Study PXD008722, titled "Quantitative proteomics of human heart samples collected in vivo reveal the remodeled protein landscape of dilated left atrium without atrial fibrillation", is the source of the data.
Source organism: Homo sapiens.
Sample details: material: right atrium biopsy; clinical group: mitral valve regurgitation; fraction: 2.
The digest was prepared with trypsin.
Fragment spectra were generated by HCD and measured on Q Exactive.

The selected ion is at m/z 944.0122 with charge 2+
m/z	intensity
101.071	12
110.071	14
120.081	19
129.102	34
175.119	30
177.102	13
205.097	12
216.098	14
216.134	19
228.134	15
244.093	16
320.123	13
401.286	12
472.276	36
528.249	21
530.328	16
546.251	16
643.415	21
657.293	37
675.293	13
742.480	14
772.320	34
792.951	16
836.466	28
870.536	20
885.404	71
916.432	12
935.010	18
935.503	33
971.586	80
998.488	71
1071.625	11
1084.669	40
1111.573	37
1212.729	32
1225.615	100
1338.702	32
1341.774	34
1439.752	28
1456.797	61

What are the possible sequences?
TNSKDEQITQVLELLR
Probability correct: 99%
Other candidates: none

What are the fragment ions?
101.07  Q immonium
175.12  y1+
216.10  b2+
216.13  internal SK
228.13  internal QV
401.29  y3+
530.33  y4+
546.25  b5+
643.42  y5+
675.29  b6+
742.48  y6+
792.95  y13++
836.47  y14++
870.54  y7+
916.43  b8+
935.01  precursor-H2O++
935.50  precursor-NH3++
971.59  y8+
1084.67  y9+
1212.73  y10+
1341.77  y11+
1456.80  y12+
Probably mixed in: GFDQTINLILDESHER [z=2] - b2+ 205.10, b3+ 320.12, y4+ 528.25, y5+ 657.29, y6+ 772.32, y7+ 885.40, y8+ 998.49, y9+ 1111.57, y10+ 1225.62, y11+ 1338.70, y12+ 1439.75